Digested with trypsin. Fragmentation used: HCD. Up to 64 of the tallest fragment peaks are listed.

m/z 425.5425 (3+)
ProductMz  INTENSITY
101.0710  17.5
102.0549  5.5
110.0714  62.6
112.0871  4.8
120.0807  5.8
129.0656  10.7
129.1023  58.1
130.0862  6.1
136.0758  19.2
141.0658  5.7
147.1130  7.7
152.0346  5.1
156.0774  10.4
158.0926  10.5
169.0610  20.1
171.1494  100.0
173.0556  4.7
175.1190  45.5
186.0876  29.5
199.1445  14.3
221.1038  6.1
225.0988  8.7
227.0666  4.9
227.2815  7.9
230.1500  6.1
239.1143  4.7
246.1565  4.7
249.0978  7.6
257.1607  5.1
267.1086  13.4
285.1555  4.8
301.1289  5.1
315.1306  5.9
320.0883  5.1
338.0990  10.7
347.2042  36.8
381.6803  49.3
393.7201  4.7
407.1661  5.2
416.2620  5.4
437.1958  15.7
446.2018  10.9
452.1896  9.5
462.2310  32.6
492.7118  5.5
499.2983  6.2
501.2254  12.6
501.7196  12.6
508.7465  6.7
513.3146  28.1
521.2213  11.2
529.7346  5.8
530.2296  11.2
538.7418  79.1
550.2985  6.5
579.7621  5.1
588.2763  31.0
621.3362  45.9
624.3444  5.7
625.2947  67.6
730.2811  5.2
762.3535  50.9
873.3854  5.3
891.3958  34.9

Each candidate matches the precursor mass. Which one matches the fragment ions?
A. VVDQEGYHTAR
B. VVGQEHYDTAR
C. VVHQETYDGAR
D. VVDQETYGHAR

B
For the b and y ions, the match counts are 6 for A, 12 for B, 5 for C and 5 for D.

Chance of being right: 0.99
Marked peaks: {"y1": 175.1190, "y2": 246.1565, "y3": 347.2042, "y4": 462.2310, "y5": 625.2947, "y6": 762.3535, "y6 2+": 381.6803, "y7": 891.3958, "y7 2+": 446.2018, "y9 2+": 538.7418, "y10 2+": 588.2763, "b2": 199.1445, "y1-NH3": 158.0926, "y7-H2O": 873.3854, "y7-H2O 2+": 437.1958, "y8-H2O 2+": 501.2254, "y8-NH3 2+": 501.7196, "y9-H2O 2+": 529.7346, "y9-NH3 2+": 530.2296, "y10-NH3 2+": 579.7621, "a2": 171.1494, "internal GQ": 186.0876, "internal EH-CO": 239.1143, "internal EH-H2O": 249.0978, "internal EH": 267.1086, "internal VGQ": 285.1555, "internal HY": 301.1289, "internal GQE": 315.1306, "internal GQEH": 452.1896, "Q immonium": 101.0710, "E immonium": 102.0549, "H immonium": 110.0714, "R-NH3 immonium": 112.0871, "Y immonium": 136.0758}